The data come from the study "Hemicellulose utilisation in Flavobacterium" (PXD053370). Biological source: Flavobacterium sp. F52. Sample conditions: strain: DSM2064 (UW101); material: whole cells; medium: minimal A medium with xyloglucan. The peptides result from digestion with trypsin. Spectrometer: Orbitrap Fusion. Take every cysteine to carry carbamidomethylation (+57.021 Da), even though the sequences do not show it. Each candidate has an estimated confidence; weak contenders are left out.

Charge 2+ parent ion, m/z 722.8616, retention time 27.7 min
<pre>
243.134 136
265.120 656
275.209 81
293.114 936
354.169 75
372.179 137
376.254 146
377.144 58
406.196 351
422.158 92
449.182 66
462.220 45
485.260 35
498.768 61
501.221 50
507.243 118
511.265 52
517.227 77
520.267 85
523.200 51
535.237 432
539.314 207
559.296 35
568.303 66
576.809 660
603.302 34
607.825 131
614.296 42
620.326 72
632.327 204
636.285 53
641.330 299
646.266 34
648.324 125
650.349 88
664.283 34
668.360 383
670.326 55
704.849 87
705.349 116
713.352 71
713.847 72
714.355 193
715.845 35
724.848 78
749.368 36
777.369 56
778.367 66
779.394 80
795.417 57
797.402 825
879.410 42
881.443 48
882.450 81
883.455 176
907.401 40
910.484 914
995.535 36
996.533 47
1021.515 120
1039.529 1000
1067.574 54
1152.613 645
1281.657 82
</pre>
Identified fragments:
* 275.21 = y2
* 376.25 = y3
* 539.31 = y4
* 668.36 = y5
* 797.40 = y6
* 910.48 = y7
* 1039.53 = y8
* 520.27 = y8 2+
* 1152.61 = y9
* 576.81 = y9 2+
* 1281.66 = y10
* 641.33 = y10 2+
* 293.11 = b2
* 406.20 = b3
* 535.24 = b4
* 648.32 = b5
* 777.37 = b6
* 650.35 = y5-H2O
* 779.39 = y6-H2O
* 1021.52 = y8-H2O
* 511.27 = y8-H2O 2+
* 568.30 = y9-NH3 2+
* 632.33 = y10-H2O 2+
* 517.23 = b4-H2O
* 265.12 = a2
* 507.24 = a4
* 620.33 = a5
* 749.37 = a6
* 714.36 = precursor-NH3 2+
* 243.13 = int EI
* 422.16 = int EEY
* 485.26 = int EIEL
* 501.22 = int ELEE
* 523.20 = int EEYT
Leading candidate: YEIELEEYTKK
Reliability: 99%
Other possibilities: none
Mods: none
Monoisotopic mass: 1443.7133 Da
Error: -3.2 ppm
Share of listed intensity explained: 83%
Bond coverage: 9 of 10